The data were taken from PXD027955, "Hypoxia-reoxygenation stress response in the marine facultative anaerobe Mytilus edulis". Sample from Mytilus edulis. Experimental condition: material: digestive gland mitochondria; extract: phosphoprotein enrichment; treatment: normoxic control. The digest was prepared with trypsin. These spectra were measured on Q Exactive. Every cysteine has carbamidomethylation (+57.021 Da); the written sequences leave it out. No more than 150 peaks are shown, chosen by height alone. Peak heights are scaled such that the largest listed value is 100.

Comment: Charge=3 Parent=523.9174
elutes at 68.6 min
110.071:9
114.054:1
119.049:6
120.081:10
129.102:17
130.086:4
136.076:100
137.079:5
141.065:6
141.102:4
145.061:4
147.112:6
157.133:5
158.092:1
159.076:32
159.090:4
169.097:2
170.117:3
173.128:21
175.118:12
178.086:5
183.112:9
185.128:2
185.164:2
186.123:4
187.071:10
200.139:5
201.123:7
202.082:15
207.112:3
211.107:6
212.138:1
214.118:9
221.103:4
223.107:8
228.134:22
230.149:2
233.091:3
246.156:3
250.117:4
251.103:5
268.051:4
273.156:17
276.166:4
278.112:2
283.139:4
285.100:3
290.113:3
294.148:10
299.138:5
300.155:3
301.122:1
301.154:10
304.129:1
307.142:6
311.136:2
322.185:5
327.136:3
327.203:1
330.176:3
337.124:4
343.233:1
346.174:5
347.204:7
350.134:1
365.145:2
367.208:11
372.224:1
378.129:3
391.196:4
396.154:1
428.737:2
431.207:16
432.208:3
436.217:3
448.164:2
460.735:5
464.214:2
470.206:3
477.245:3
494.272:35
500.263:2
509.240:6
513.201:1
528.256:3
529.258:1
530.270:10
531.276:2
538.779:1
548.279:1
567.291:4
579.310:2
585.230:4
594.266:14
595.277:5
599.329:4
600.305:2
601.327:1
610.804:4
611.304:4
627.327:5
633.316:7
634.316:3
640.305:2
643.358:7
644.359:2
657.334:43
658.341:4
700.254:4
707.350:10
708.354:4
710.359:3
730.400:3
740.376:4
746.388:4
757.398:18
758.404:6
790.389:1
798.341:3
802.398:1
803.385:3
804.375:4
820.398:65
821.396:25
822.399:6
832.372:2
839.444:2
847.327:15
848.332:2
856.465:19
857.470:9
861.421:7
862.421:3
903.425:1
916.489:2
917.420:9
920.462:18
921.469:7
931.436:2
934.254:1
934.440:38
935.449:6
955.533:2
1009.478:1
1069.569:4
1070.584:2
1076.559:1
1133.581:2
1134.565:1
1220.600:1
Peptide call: DAYSGGVVNLYHM(+15.99)K [0.99]
Elemental formula: C69H104N18O22S
Calculated monoisotopic mass: 1568.7293 Da
Intensity explained: 41%
Bonds covered: 10 of 13
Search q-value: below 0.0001
From protein: Proteasome subunit beta (MEDL_25257, A0A8S3RX24)
Protein positions: 235-248
Species: Mytilus edulis
Residues whose order the peaks leave open: D1-A2, G6-V7, V8-N9
Labelled peaks: 147.112 = y1 | 294.148 = y2 | 431.207 = y3 | 594.266 = y4 | 707.350 = y5 | 920.462 = y7 | 460.735 = y7++ | 1076.559 = y9 | 538.779 = y9++ | 1133.581 = y10 | 567.291 = y10++ | 1220.600 = y11 | 610.804 = y11++ | 187.071 = b2 | 350.134 = b3 | 129.102 = y1-H2O | 130.086 = y1-NH3 | 230.149 = y2-CH4SO | 367.208 = y3-CH4SO | 643.358 = y5-CH4SO | 757.398 = y6-CH4SO | 804.375 = y6-NH3 | 856.465 = y7-CH4SO | 903.425 = y7-NH3 | 428.737 = y7-CH4SO++ | 955.533 = y8-CH4SO | 530.270 = y9-NH3++ | 1069.569 = y10-CH4SO | 159.076 = a2 | 202.082 = internal SGG | 214.118 = internal GGV | 327.203 = internal VNL | 365.145 = internal YSGG | 391.196 = internal NLY | 448.164 = internal YHM(+15.99) | 528.256 = internal NLYH | 110.071 = Imm-H | 136.076 = Imm-Y | 137.079 = Imm-Y isotope | 432.208 = y3 isotope | 529.258 = internal NLYH isotope | 611.304 = y11++ isotope | 644.359 = y5-CH4SO isotope | 708.354 = y5 isotope | 758.404 = y6-CH4SO isotope | 857.470 = y7-CH4SO isotope | 921.469 = y7 isotope